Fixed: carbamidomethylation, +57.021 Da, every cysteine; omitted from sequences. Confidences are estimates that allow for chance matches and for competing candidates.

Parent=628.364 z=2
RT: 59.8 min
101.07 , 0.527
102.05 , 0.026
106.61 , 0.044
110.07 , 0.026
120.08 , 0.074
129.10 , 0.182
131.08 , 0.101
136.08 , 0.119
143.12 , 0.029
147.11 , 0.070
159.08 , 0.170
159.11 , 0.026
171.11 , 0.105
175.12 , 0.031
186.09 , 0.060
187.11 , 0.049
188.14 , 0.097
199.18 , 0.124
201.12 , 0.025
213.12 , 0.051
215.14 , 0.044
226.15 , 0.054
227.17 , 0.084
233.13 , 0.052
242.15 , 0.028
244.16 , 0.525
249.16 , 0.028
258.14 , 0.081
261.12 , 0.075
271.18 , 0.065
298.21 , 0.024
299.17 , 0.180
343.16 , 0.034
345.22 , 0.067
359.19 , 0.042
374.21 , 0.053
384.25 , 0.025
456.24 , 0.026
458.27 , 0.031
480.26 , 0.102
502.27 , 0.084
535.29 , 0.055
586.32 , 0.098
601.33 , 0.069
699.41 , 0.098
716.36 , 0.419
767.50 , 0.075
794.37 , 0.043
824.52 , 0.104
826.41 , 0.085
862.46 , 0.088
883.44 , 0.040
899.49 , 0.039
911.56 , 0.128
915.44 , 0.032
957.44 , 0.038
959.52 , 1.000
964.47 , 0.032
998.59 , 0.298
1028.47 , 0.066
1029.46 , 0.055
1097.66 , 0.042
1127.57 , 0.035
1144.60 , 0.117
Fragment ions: y1 147.11, y2 244.16, y3 345.22, y7 767.50, y7²⁺ 384.25, y8 824.52, y9 911.56, y10 998.59, y11 1097.66, b2 159.08, b3 258.14, y1-H2O 129.10, y2-H2O 226.15, a2 131.08
Possible peptides:
1. SAVSSGPIVITPK (firm)
PTMs: none
Calculated monoisotopic mass: 1254.7184 Da
Probably co-isolated: IGQPYIQVDPK/2 at m/z 629.34, with b2 171.11, b3 299.17, y3 359.19, y5 586.32, y6 699.41, y7 862.46, b8 899.49, y8 959.52, y10 1144.60

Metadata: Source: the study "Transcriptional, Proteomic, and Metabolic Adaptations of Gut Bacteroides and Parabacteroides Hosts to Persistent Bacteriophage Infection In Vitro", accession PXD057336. Digestion protease: trypsin. Acquired on Orbitrap Exploris 480 with HCD.